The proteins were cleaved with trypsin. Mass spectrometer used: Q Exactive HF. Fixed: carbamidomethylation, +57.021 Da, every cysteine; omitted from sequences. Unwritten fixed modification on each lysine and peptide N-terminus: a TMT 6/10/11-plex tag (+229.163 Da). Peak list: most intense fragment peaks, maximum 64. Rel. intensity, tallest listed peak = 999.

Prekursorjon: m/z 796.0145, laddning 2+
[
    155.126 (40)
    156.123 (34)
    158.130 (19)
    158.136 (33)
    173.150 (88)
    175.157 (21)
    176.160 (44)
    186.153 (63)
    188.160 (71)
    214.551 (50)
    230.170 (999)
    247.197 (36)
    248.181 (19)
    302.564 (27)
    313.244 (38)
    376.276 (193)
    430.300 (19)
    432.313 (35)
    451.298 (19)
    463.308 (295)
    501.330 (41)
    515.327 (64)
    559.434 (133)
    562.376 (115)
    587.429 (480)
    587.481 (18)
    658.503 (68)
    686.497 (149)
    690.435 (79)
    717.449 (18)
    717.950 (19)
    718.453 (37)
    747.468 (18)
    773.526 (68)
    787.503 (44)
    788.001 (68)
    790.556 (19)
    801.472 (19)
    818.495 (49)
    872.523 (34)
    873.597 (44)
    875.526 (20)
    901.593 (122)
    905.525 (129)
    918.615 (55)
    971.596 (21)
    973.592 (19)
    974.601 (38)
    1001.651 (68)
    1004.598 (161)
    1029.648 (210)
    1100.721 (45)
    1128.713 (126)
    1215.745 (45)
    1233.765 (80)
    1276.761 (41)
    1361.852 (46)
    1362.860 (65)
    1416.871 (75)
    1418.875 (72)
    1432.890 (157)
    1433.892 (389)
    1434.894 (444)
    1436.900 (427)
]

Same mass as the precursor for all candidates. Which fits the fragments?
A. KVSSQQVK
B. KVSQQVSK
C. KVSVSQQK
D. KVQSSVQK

B (KVSQQVSK). Match counts for b and y ions: 8 for A, 16 for B, 8 for C and 9 for D.

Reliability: 99%
Peak assignments:
ion	m/z
whole tag	230.170
y1	376.276
b4^2	451.298
y2	463.308
b5^2	515.327
a1	559.434
y3	562.376
b1	587.429
a2	658.503
b2	686.497
y4	690.435
b3	773.526
p-NH3^2	787.503
p-NH3^2 13C	788.001
y5-NH3	801.472
y5	818.495
a4	873.597
b4	901.593
y6	905.525
a5	1001.651
y7	1004.598
b5	1029.648
a6	1100.721
b6	1128.713
b7	1215.745